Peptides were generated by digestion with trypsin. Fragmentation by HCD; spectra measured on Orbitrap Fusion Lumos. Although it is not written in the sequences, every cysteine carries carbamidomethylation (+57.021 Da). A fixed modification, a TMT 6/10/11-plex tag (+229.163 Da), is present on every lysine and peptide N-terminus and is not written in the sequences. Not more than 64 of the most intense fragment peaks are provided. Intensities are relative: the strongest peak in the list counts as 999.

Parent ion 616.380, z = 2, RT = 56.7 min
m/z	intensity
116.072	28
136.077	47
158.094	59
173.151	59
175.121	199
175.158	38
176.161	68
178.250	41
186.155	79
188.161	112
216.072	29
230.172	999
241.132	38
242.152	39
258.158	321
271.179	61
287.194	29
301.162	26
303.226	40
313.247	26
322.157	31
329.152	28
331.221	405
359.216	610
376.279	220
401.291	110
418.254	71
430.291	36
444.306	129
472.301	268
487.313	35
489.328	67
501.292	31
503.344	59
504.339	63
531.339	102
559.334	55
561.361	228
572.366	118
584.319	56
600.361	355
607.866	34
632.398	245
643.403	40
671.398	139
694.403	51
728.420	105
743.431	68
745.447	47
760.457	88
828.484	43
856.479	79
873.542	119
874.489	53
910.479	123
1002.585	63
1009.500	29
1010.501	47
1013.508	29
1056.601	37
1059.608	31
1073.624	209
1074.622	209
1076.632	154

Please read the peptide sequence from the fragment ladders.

The neutral mass is 1230.745 Da for the 2+ precursor at m/z 616.380.

y-ion ladder, read starting at the C-terminus, from H2O plus a proton (19.018):
y1 376.279: +357.261 = K(+229.16)
y2 504.339: +128.060 = Q
y3 561.361: +57.022 = G
y4 632.398: +71.037 = A
y5 760.457: +128.059 = Q
y6 873.542: +113.085 = L/I
Going from the last y ion to the whole peptide (MH+): 358.21 = E with the terminal +229.16

b-ion series, N-terminus onward, starting at 1.007 (a proton):
b1 359.216: +358.209 = E with the terminal +229.16
b2 472.301: +113.085 = L/I
b3 600.361: +128.060 = Q
b4 671.398: +71.037 = A
b5 728.420: +57.022 = G
b6 856.479: +128.059 = Q
Remainder from the last b ion to MH+ minus water: 357.26 = K(+229.16)

The peptide that matches is ELQAGQK, with a calculated mass of 1230.734 Da. Note that the steps do not separate L from I.

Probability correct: 99%
Assignments:
  230.172 tag ion
  242.152 internal LQ
  331.221 a1
  359.216 b1
  376.279 y1
  444.306 a2
  472.301 b2
  487.313 y2-NH3
  504.339 y2
  561.361 y3
  572.366 a3
  600.361 b3
  607.866 precursor-NH3^2
  632.398 y4
  643.403 a4
  671.398 b4
  728.420 b5
  743.431 y5-NH3
  760.457 y5
  828.484 a6
  856.479 b6
  873.542 y6